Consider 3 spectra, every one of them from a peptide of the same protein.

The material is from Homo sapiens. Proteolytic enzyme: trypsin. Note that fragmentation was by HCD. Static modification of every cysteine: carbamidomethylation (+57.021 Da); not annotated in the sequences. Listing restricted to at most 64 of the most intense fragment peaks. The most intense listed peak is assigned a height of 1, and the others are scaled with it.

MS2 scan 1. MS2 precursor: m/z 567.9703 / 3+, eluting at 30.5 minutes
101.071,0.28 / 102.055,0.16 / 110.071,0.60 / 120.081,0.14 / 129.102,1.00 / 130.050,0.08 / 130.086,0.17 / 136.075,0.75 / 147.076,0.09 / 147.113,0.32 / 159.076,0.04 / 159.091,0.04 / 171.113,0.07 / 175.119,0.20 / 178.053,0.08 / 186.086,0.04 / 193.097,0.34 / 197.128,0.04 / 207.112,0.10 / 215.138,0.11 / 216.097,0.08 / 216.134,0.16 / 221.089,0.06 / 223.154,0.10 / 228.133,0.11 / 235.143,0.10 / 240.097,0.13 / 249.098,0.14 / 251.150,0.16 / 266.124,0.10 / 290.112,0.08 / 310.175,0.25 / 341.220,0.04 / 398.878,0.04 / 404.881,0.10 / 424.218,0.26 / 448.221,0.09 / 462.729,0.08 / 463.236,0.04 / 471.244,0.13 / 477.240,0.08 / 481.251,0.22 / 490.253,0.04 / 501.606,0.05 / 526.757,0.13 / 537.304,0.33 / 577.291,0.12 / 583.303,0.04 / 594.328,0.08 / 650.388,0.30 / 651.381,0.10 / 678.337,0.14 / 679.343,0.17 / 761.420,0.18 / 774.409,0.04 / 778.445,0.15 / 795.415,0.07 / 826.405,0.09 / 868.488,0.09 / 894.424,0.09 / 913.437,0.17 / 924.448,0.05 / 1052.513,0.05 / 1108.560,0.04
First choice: SKQHLGGSQ[+0.9840]QLLNYK
Posterior probability: 99%
Other possibilities: -
Peak labels: 147.113: y1 | 310.175: y2 | 424.218: y3 | 537.304: y4 | 650.388: y5 | 778.445: y6 | 1108.560: y10 | 216.134: b2 | 481.251: b4 | 594.328: b5 | 795.415: b8 | 924.448: b9 | 462.729: b9++ | 1052.513: b10 | 526.757: b10++ | 583.303: b11++ | 129.102: y1-H2O | 130.086: y1-NH3 | 147.076: y2-NH3++ | 761.420: y6-NH3 | 463.236: b4-H2O | 171.113: internal LG | 223.154: internal HL-CO | 228.133: internal LN | 251.150: internal HL | 266.124: internal QH | 341.220: internal LLN | 101.071: imm(Q) | 110.071: imm(H) | 136.075: imm(Y)

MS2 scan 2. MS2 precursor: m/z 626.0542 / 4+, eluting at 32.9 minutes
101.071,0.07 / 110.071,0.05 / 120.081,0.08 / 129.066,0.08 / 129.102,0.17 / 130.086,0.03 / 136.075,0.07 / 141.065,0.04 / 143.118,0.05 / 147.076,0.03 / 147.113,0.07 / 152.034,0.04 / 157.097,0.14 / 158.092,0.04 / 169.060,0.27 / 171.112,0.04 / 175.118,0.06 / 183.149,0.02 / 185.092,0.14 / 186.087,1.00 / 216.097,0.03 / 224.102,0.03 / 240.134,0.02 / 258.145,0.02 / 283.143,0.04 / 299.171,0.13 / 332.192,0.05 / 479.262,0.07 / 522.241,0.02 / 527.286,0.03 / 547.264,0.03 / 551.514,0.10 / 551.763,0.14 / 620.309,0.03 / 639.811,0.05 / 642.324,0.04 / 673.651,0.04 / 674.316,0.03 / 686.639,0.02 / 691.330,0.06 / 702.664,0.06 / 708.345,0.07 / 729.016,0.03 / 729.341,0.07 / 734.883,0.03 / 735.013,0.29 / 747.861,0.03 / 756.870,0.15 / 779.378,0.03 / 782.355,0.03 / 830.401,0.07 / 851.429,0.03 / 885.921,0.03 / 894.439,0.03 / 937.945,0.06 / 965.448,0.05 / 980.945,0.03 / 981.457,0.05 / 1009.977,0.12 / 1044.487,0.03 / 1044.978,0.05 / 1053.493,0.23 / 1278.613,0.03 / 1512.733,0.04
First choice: GQLPSGSSQFPHGQKGQ[+0.9840]HYFGQK
Posterior probability: 98%
Other possibilities: -
Peak labels: 147.113: y1 | 332.192: y3 | 479.262: y4 | 240.134: y4++ | 642.324: y5 | 779.378: y6 | 965.448: y8 | 1278.613: y11 | 639.811: y11++ | 708.345: y12++ | 1512.733: y13 | 756.870: y13++ | 830.401: y14++ | 894.439: y15++ | 937.945: y16++ | 981.457: y17++ | 1009.977: y18++ | 673.651: y18+++ | 1053.493: y19++ | 702.664: y19+++ | 735.013: y20+++ | 551.514: y20++++ | 186.087: b2 | 299.171: b3 | 129.102: y1-H2O | 130.086: y1-NH3 | 258.145: y2-NH3 | 885.921: y15-NH3++ | 1044.487: y19-H2O++ | 1044.978: y19-NH3++ | 169.060: b2-NH3 | 158.092: a2 | 157.097: internal PS-CO | 185.092: internal PS | 216.097: internal SQ | 101.071: imm(Q) | 110.071: imm(H) | 120.081: imm(F) | 136.075: imm(Y) | 551.763: y20++++ iso1

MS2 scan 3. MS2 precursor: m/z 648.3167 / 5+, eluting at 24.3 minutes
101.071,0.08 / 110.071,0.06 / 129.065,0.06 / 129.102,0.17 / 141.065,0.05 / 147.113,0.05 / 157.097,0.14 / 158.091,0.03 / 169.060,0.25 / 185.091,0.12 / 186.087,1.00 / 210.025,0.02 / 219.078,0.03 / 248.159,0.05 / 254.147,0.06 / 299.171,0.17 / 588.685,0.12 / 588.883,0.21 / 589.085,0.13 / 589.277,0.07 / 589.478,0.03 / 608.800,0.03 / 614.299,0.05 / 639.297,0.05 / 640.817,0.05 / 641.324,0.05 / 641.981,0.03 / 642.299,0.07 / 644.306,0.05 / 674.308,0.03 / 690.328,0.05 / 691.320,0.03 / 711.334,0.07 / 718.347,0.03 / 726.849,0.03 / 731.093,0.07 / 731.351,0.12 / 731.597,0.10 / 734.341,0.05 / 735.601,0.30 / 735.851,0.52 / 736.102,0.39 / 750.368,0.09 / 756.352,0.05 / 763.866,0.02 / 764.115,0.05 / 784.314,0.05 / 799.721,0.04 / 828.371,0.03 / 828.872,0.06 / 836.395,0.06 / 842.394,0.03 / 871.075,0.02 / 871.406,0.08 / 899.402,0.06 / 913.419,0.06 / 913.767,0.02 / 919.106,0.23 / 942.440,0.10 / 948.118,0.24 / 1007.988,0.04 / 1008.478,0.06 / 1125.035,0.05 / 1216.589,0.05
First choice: GQLPSGSSQFPHGQKGQHYFGQKDQQHTK
Posterior probability: 99%
Other possibilities: -
Peak labels: 147.113: y1 | 248.159: y2 | 641.324: y5 | 756.352: y6 | 1216.589: y10 | 608.800: y10++ | 690.328: y11++ | 1007.988: y17++ | 1125.035: y19++ | 750.368: y19+++ | 871.075: y22+++ | 919.106: y24+++ | 948.118: y25+++ | 588.685: y26^5 | 186.087: b2 | 299.171: b3 | 842.394: b9 | 640.817: b13++ | 129.102: y1-H2O | 169.060: b2-NH3 | 158.091: a2 | 101.071: imm(Q) | 110.071: imm(H) | 588.883: y26^5 iso1 | 589.085: y26^5 iso2

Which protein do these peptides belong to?
Semenogelin-2 (SEMG2, Q02383).

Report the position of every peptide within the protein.
GQLPSGSSQFPHGQKGQHYFGQK (30-52), GQLPSGSSQFPHGQKGQHYFGQKDQQHTK (30-58), SKQHLGGSQQLLNYK (96-110).

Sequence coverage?
Residue count: 44 covered of 582 total (8%).